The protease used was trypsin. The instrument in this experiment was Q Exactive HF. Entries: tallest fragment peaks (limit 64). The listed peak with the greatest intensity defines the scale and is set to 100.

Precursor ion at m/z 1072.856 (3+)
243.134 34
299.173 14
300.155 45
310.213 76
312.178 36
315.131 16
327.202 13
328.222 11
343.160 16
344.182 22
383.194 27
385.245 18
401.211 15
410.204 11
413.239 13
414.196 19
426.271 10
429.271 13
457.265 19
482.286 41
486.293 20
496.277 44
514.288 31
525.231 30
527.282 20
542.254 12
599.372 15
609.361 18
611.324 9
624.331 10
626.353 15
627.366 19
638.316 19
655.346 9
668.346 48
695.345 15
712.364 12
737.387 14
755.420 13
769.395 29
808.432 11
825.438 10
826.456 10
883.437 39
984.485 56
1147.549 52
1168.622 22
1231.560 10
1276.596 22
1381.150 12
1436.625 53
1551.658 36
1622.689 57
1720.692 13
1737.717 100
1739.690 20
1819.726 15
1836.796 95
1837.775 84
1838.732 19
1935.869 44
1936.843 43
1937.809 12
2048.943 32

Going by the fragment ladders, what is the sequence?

The precursor at m/z 1072.856 with charge 3+ has a neutral mass of 3215.546 Da.

From the C-terminus, the y series, with water plus one proton (19.018) as its origin:
y2 312.178: +293.160 = possibly H + R (order not shown)
y4 482.286: +170.108 = possibly A + V, or G + L/I (order not shown)
y5 611.324: +129.038 = E
y6 668.346: +57.022 = G
y7 769.395: +101.049 = T
y8 883.437: +114.042 = N
y9 984.485: +101.048 = T
y10 1147.549: +163.064 = Y
y11 1276.596: +129.047 = E
y12 1436.625: +160.029 = C(+57.02)
y13 1551.658: +115.033 = D
y14 1622.689: +71.031 = A
y15 1737.717: +115.028 = D
y16 1836.796: +99.079 = V
y17 1935.869: +99.073 = V
y18 2048.943: +113.074 = L/I
From the final y ion to the full peptide (MH+): 1167.61 = an open gap

Reading from the N-terminal end, the b series starts at a proton (1.007):
b 328.222: +327.215 = an open gap
b 457.265: +129.043 = E
b 514.288: +57.023 = G
b 627.366: +113.078 = L/I
b 755.420: +128.054 = Q
b 826.456: +71.036 = A
b 1168.622: +342.166 = possibly R + W (order not shown)

What the steps support is (327.215 Da)EGLQA(342.166 Da)LVVDADC[Carbamidomethyl]EYTNTGE(170.108 Da)(293.160 Da); they leave the rest open. L stands for leucine or isoleucine, which have the same mass.

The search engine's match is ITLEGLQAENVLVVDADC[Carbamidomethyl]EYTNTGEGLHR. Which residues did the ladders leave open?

- ITL: calculated 327.216, observed 327.215
- ENV: calculated 342.154, observed 342.166
- GL: calculated 170.106, observed 170.108
- HR: calculated 293.160, observed 293.160
Its calculated mass is 3215.540 Da, and the precursor gives 3215.546.

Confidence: firm
Fragment assignments:
int. LE 243.13
int. GLQ 299.17
int. LEG 300.16
b3-H2O 310.21
y2 312.18
int. AEN 315.13
int. NVL 327.20
b3 328.22
int. ENV 343.16
int. TLE 344.18
int. LEGL 413.24
int. AENV 414.20
int. NVLV 426.27
a4 429.27
b4 457.27
y4 482.29
a5 486.29
b5-H2O 496.28
b5 514.29
a6 599.37
b6-H2O 609.36
y5 611.32
b6 627.37
y6 668.35
b7 755.42
y7 769.40
b8 826.46
y8 883.44
y9 984.49
y10 1147.55
b11 1168.62
y22²⁺ 1231.56
y11 1276.60
y12 1436.63
y13 1551.66
y14 1622.69
y15-NH3 1720.69
y15 1737.72
y16-NH3 1819.73
y16 1836.80
y17 1935.87
y18 2048.94